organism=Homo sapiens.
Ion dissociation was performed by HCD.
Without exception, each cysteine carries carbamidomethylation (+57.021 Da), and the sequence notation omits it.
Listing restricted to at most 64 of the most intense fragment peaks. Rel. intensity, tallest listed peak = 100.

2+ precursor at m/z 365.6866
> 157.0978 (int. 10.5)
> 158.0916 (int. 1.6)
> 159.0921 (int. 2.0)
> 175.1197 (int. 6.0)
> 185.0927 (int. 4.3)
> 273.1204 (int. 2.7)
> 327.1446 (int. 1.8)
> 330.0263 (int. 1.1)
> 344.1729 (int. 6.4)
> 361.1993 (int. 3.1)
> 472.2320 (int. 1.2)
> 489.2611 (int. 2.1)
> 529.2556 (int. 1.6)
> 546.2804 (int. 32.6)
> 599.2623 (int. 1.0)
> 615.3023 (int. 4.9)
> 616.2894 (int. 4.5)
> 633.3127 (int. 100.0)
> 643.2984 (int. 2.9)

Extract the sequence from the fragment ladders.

Neutral mass 729.359 Da (precursor m/z 365.6866, 2+).

y fragments, read from the C-terminus, starting with one water and one proton (19.018):
y1 175.1197: +156.1019 = R
y2 361.1993: +186.0796 = W
y3 489.2611: +128.0618 = Q
y4 546.2804: +57.0193 = G
y5 633.3127: +87.0323 = S
Final y -> MH+: 97.05 = P

We match the spectrum to PSGQWR, calculated mass 729.356 Da.

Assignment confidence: firm, 99%
Fragment annotation:
633.3127: y5
546.2804: y4
157.0978: a2
344.1729: y2-NH3
175.1197: y1
615.3023: y5-H2O
616.2894: y5-NH3
185.0927: b2
361.1993: y2
273.1204: internal-SGQ
489.2611: y3
159.0921: immonium W
529.2556: y4-NH3
158.0916: y1-NH3
472.2320: y3-NH3